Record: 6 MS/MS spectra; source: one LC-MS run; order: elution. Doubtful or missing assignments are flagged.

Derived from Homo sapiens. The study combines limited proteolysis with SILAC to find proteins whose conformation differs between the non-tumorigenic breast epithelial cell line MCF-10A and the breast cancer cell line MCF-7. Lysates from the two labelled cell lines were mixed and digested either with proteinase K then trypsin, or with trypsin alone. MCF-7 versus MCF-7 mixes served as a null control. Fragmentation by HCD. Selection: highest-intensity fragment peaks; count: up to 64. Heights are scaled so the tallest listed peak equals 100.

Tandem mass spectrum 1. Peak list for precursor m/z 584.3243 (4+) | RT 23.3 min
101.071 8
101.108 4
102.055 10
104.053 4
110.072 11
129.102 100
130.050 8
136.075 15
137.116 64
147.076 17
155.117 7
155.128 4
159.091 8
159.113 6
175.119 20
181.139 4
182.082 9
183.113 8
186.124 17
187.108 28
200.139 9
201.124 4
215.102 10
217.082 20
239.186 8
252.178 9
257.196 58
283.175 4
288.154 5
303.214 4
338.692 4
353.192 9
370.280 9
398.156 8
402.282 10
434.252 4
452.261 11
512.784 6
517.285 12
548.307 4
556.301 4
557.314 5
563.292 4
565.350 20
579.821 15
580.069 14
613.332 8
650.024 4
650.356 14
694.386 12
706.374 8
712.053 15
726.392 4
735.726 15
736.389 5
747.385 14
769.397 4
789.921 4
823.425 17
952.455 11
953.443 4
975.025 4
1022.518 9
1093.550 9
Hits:
* KAWGGKKENLKAAQEEYVKR selected as M+1 (prob. 0.60)
* KAWGGKKEN[Deamidated]LKAAQEEYVKR (prob. 0.30)
Organism: Homo sapiens
Matched peaks (top candidate):
101.071 8 Q immonium
101.108 4 a(1)
102.055 10 E immonium
104.053 4 ?
110.072 11 ?
129.102 100 ?
130.050 8 ?
136.075 15 Y immonium
137.116 64 ?
147.076 17 ?
155.117 7 ?
155.128 4 ?
159.091 8 W immonium
159.113 6 ?
175.119 20 y(1)
181.139 4 ?
182.082 9 ?
183.113 8 b(2)-NH3
186.124 17 ?
187.108 28 ?
200.139 9 b(2)
201.124 4 ?
215.102 10 ?
217.082 20 ?
239.186 8 ?
252.178 9 ?
257.196 58 ?
283.175 4 y(4)^2
288.154 5 ?
303.214 4 y(2)
338.692 4 y(5)-H2O^2
353.192 9 ?
370.280 9 ?
398.156 8 ?
402.282 10 y(3)
434.252 4 b(8)-H2O^2
452.261 11 ?
512.784 6 ?
517.285 12 ?
548.307 4 b(10)-NH3^2
556.301 4 ?
557.314 5 ?
563.292 4 ?
565.350 20 y(4)
579.821 15 parent-NH3^4
580.069 14 parent-NH3^4 iso1
613.332 8 ?
650.024 4 y(17)^3
650.356 14 y(17)^3 iso1
694.386 12 y(5)
706.374 8 ?
712.053 15 y(18)^3
726.392 4 ?
735.726 15 y(19)^3
736.389 5 ?
747.385 14 ?
769.397 4 ?
789.921 4 ?
823.425 17 y(6)
952.455 11 ?
953.443 4 ?
975.025 4 ?
1022.518 9 y(8)
1093.550 9 y(9)

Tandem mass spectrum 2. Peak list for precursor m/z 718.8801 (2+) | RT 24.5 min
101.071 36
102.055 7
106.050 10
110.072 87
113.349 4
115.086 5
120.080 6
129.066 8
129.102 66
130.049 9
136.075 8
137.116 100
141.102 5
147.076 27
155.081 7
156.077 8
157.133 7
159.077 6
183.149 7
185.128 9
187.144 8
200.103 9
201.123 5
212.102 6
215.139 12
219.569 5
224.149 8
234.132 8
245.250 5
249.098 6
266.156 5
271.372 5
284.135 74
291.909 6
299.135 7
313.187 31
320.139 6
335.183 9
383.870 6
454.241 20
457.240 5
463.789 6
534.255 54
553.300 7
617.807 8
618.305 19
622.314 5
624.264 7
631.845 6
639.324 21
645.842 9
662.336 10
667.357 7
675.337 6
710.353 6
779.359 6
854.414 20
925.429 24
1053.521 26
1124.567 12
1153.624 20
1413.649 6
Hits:
* LAQAKEENVGLHQ (prob. 0.99)
Organism: Homo sapiens
Matched peaks:
101.071 36 Q immonium
102.055 7 E immonium
106.050 10 ?
110.072 87 H immonium
113.349 4 ?
115.086 5 ?
120.080 6 ?
129.066 8 y(1)-H2O
129.102 66 ?
130.049 9 y(1)-NH3
136.075 8 ?
137.116 100 ?
141.102 5 ?
147.076 27 y(1)
155.081 7 ?
156.077 8 ?
157.133 7 a(2)
159.077 6 ?
183.149 7 ?
185.128 9 b(2)
187.144 8 ?
200.103 9 internal AQ
201.123 5 ?
212.102 6 ?
215.139 12 ?
219.569 5 ?
224.149 8 ?
234.132 8 ?
245.250 5 ?
249.098 6 ?
266.156 5 ?
271.372 5 ?
284.135 74 y(2)
291.909 6 ?
299.135 7 ?
313.187 31 b(3)
320.139 6 ?
335.183 9 ?
383.870 6 ?
454.241 20 y(4)
457.240 5 internal QAKE
463.789 6 ?
534.255 54 ?
553.300 7 ?
617.807 8 y(11)-H2O^2
618.305 19 y(11)-NH3^2
622.314 5 ?
624.264 7 ?
631.845 6 ?
639.324 21 ?
645.842 9 b(12)^2
662.336 10 y(12)^2
667.357 7 y(6)
675.337 6 ?
710.353 6 ?
779.359 6 ?
854.414 20 ?
925.429 24 y(8)
1053.521 26 ?
1124.567 12 y(10)
1153.624 20 b(11)
1413.649 6 ?

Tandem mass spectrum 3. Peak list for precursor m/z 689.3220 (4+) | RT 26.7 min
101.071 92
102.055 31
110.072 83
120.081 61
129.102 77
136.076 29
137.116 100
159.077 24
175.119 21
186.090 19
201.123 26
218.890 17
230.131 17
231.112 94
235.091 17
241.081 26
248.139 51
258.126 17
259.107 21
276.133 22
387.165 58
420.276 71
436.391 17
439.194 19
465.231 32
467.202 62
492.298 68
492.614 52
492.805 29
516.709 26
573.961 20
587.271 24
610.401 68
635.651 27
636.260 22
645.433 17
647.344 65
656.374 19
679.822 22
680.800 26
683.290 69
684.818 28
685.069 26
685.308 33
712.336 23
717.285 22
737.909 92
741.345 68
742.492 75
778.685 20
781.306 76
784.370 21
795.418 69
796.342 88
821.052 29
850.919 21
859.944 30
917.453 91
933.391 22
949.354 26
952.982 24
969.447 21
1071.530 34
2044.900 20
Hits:
* QFQESDDADEDYGRDSGPPTKKIR (prob. 0.99)
Organism: Homo sapiens
Matched peaks:
101.071 92 a(1)
102.055 31 E immonium
110.072 83 ?
120.081 61 F immonium
129.102 77 ?
136.076 29 Y immonium
137.116 100 ?
159.077 24 ?
175.119 21 y(1)
186.090 19 ?
201.123 26 ?
218.890 17 ?
230.131 17 ?
231.112 94 ?
235.091 17 ?
241.081 26 ?
248.139 51 a(2)
258.126 17 b(2)-H2O
259.107 21 b(2)-NH3
276.133 22 b(2)
387.165 58 b(3)-NH3
420.276 71 y(7)^2
436.391 17 ?
439.194 19 ?
465.231 32 ?
467.202 62 ?
492.298 68 y(9)^2
492.614 52 ?
492.805 29 ?
516.709 26 ?
573.961 20 ?
587.271 24 ?
610.401 68 ?
635.651 27 y(17)^3
636.260 22 ?
645.433 17 y(5)
647.344 65 ?
656.374 19 y(12)^2
679.822 22 ?
680.800 26 ?
683.290 69 ?
684.818 28 parent-H2O^4
685.069 26 parent-NH3^4
685.308 33 ?
712.336 23 y(19)^3
717.285 22 b(6)-H2O
737.909 92 y(13)^2
741.345 68 y(20)^3
742.492 75 y(6)
778.685 20 ?
781.306 76 ?
784.370 21 y(21)^3
795.418 69 y(14)^2
796.342 88 ?
821.052 29 ?
850.919 21 ?
859.944 30 y(15)^2
917.453 91 y(16)^2
933.391 22 ?
949.354 26 b(17)-H2O^2
952.982 24 y(17)^2
969.447 21 ?
1071.530 34 ?
2044.900 20 ?

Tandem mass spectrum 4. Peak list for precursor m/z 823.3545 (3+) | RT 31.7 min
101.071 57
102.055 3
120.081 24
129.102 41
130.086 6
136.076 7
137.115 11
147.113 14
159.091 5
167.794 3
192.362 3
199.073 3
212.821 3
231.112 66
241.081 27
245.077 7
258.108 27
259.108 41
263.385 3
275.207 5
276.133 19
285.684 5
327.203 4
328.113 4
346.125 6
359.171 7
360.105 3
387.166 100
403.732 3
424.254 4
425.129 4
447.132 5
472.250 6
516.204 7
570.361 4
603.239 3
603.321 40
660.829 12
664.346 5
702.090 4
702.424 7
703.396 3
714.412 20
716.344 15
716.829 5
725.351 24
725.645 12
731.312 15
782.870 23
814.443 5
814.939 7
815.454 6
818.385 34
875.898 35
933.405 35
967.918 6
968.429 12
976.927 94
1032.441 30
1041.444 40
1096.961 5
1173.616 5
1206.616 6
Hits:
* [Gln->pyro-Glu]-QFQESDDADEDYGRDSGPPTKK (prob. 0.99)
Organism: Homo sapiens
Matched peaks:
101.071 57 Q immonium
102.055 3 E immonium
120.081 24 F immonium
129.102 41 y(1)-H2O
130.086 6 y(1)-NH3
136.076 7 Y immonium
137.115 11 ?
147.113 14 y(1)
159.091 5 ?
167.794 3 ?
192.362 3 ?
199.073 3 ?
212.821 3 ?
231.112 66 a(2)
241.081 27 ?
245.077 7 internal DE
258.108 27 internal QE
259.108 41 b(2)
263.385 3 ?
275.207 5 y(2)
276.133 19 internal FQ
285.684 5 y(5)^2
327.203 4 internal PTK
328.113 4 ?
346.125 6 ?
359.171 7 a(3)
360.105 3 internal DED
387.166 100 b(3)
403.732 3 ?
424.254 4 internal PPTK
425.129 4 ?
447.132 5 internal ESDD
472.250 6 ?
516.204 7 b(4)
570.361 4 y(5)
603.239 3 b(5)
603.321 40 y(11)^2
660.829 12 y(12)^2
664.346 5 ?
702.090 4 ?
702.424 7 ?
703.396 3 ?
714.412 20 y(7)
716.344 15 y(13)-H2O^2
716.829 5 y(13)-NH3^2
725.351 24 y(13)^2
725.645 12 ?
731.312 15 ?
782.870 23 y(14)^2
814.443 5 ?
814.939 7 ?
815.454 6 ?
818.385 34 y(15)^2
875.898 35 y(16)^2
933.405 35 y(17)^2
967.918 6 y(18)-H2O^2
968.429 12 ?
976.927 94 y(18)^2
1032.441 30 y(19)-H2O^2
1041.444 40 y(19)^2
1096.961 5 y(20)-NH3^2
1173.616 5 ?
1206.616 6 ?

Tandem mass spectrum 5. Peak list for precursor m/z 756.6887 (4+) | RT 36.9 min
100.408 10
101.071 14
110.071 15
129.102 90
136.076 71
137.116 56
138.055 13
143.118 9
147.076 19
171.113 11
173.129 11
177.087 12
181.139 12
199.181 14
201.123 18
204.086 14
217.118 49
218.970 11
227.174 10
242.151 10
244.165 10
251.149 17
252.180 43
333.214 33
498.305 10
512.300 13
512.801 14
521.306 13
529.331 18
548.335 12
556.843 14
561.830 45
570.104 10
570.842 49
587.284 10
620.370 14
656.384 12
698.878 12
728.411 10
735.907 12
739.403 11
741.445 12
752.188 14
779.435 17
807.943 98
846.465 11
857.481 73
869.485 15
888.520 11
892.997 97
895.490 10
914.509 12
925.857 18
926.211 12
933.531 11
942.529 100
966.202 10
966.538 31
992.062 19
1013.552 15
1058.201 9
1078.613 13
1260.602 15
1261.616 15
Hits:
* KSQGKVLQATVVAVGSGSKGKGGEIQPVSVK (prob. 0.90)
Organism: Homo sapiens
Matched peaks:
100.408 10 ?
101.071 14 Q immonium
110.071 15 ?
129.102 90 y(1)-H2O
136.076 71 ?
137.116 56 ?
138.055 13 ?
143.118 9 internal VA-CO
147.076 19 ?
171.113 11 internal VA
173.129 11 internal TV-CO
177.087 12 ?
181.139 12 ?
199.181 14 ?
201.123 18 internal TV
204.086 14 ?
217.118 49 ?
218.970 11 ?
227.174 10 ?
242.151 10 internal LQ
244.165 10 ?
251.149 17 ?
252.180 43 ?
333.214 33 y(3)
498.305 10 ?
512.300 13 y(5)-NH3
512.801 14 b(10)-NH3^2
521.306 13 b(10)^2
529.331 18 y(5)
548.335 12 ?
556.843 14 ?
561.830 45 b(11)-H2O^2
570.104 10 ?
570.842 49 b(11)^2
587.284 10 ?
620.370 14 b(12)^2
656.384 12 ?
698.878 12 ?
728.411 10 ?
735.907 12 y(15)^2
739.403 11 ?
741.445 12 ?
752.188 14 parent-H2O^4
779.435 17 y(16)^2
807.943 98 y(17)^2
846.465 11 ?
857.481 73 y(18)^2
869.485 15 ?
888.520 11 ?
892.997 97 y(19)^2
895.490 10 ?
914.509 12 ?
925.857 18 ?
926.211 12 ?
933.531 11 b(20)-NH3^2
942.529 100 y(20)^2
966.202 10 ?
966.538 31 ?
992.062 19 y(21)^2
1013.552 15 y(10)
1058.201 9 ?
1078.613 13 ?
1260.602 15 ?
1261.616 15 ?

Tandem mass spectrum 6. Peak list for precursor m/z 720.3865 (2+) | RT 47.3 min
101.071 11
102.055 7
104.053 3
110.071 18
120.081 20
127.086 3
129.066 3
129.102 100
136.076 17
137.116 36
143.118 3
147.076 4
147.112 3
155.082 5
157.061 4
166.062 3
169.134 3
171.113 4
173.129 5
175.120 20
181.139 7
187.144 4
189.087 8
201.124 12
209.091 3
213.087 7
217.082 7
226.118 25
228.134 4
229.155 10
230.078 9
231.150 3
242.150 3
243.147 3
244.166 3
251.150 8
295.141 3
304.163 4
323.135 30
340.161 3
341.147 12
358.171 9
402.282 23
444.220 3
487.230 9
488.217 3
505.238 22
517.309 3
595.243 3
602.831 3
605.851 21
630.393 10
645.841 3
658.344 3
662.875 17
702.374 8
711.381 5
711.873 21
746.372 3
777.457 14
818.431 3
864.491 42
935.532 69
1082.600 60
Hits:
* N[Deamidated]NKFASFIDKVR (prob. 0.80)
* NN[Deamidated]KFASFIDKVR (prob. 0.20)
The doubt is over which residue is modified.
Matched peaks (top candidate):
101.071 11 ?
102.055 7 ?
104.053 3 ?
110.071 18 ?
120.081 20 F immonium
127.086 3 ?
129.066 3 ?
129.102 100 ?
136.076 17 ?
137.116 36 ?
143.118 3 ?
147.076 4 ?
147.112 3 ?
155.082 5 ?
157.061 4 ?
166.062 3 ?
169.134 3 ?
171.113 4 ?
173.129 5 ?
175.120 20 y(1)
181.139 7 ?
187.144 4 ?
189.087 8 ?
201.124 12 ?
209.091 3 ?
213.087 7 ?
217.082 7 ?
226.118 25 ?
228.134 4 ?
229.155 10 ?
230.078 9 b(2)
231.150 3 ?
242.150 3 ?
243.147 3 internal NK
244.166 3 ?
251.150 8 ?
295.141 3 ?
304.163 4 ?
323.135 30 ?
340.161 3 b(3)-H2O
341.147 12 b(3)-NH3
358.171 9 b(3)
402.282 23 y(3)
444.220 3 ?
487.230 9 b(4)-H2O
488.217 3 b(4)-NH3
505.238 22 b(4)
517.309 3 y(4)
595.243 3 ?
602.831 3 ?
605.851 21 y(10)^2
630.393 10 y(5)
645.841 3 ?
658.344 3 ?
662.875 17 y(11)^2
702.374 8 ?
711.381 5 parent-H2O^2
711.873 21 parent-NH3^2
746.372 3 ?
777.457 14 y(6)
818.431 3 ?
864.491 42 y(7)
935.532 69 y(8)
1082.600 60 y(9)